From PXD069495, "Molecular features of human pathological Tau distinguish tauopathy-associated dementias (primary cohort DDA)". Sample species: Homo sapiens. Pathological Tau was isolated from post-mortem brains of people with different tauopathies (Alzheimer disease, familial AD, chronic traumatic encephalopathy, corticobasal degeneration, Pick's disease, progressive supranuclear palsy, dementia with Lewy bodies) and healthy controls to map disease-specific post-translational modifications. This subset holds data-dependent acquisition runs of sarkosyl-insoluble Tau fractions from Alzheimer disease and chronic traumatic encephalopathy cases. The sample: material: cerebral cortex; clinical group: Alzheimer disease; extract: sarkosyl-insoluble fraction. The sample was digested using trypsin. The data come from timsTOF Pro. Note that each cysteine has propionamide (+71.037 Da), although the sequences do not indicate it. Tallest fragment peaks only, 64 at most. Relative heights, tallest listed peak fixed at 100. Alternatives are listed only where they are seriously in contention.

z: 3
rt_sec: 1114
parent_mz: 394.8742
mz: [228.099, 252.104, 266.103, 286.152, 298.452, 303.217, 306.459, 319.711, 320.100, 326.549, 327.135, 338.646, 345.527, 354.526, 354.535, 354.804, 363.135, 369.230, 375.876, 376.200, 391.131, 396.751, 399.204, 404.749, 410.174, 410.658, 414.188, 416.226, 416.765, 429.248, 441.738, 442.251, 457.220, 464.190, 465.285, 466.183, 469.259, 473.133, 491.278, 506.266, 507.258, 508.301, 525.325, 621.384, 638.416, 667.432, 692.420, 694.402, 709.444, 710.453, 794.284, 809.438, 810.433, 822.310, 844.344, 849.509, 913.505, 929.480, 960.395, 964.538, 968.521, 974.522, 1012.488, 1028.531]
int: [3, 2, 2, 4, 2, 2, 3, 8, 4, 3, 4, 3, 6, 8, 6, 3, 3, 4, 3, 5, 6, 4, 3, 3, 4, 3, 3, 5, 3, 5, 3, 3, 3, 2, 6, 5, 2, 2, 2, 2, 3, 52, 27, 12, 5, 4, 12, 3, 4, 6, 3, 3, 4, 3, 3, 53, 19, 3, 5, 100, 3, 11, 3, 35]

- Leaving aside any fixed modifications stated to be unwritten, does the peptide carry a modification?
  Yes, this peptide carries oxidation on M5.

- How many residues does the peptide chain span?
  11 residues.

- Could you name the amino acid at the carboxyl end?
  Arginine (R).

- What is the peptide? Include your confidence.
  GPDGM(ox)ALPRPR
Estimated confidence: 99%

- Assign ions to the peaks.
  y(5)²⁺ 319.71, b(4) 327.14, internal DGM(ox)A 391.13, y(4)-NH3 508.30, y(4) 525.33, y(5)-NH3 621.38, y(5) 638.42, y(6)-NH3 692.42, y(6) 709.44, y(8)-CH4SO 849.51, y(8) 913.51, y(9)-CH4SO 964.54, y(9) 1028.53

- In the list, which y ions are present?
  y4, y5, y6, y8 and y9.